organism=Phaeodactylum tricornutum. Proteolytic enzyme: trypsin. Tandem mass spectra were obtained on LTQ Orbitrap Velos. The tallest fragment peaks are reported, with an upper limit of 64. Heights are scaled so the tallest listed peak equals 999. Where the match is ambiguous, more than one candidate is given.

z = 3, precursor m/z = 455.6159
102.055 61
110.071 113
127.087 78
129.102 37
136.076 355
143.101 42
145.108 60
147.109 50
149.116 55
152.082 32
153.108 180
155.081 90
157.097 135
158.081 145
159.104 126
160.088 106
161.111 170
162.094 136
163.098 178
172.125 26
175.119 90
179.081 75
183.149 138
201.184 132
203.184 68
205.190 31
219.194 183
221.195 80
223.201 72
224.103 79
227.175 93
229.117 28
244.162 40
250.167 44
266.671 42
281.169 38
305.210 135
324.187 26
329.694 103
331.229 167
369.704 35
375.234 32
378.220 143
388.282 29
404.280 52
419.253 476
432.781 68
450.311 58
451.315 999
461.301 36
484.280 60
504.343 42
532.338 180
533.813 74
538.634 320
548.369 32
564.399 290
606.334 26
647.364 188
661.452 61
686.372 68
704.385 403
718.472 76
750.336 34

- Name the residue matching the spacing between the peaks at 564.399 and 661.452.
  They sit 97.053 apart, and that matches proline (P) (residue mass 97.053).

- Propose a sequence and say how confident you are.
  (+304.21)-NLDGPIK(+304.21)
Match confidence: near certain
Other possibilities: n/a

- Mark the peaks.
  305.21,cleaved tag
331.23,y3^2
419.25,b1
451.32,y1
504.34,a2
532.34,b2
564.40,y2
647.36,b3
661.45,y3
686.37,b4-H2O
704.39,b4
718.47,y4

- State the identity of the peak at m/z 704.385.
  You are looking at b4 at m/z 704.385, which corresponds to the first 4 residues (NLDG), charge 1+.

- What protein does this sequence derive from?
  Signal peptide peptidase (PTTT1_LOCUS21637, A0A8J9T571), residues 186 to 192.

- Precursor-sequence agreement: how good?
  Using the theoretical m/z of 455.6168, one obtains an error of -1.9 ppm.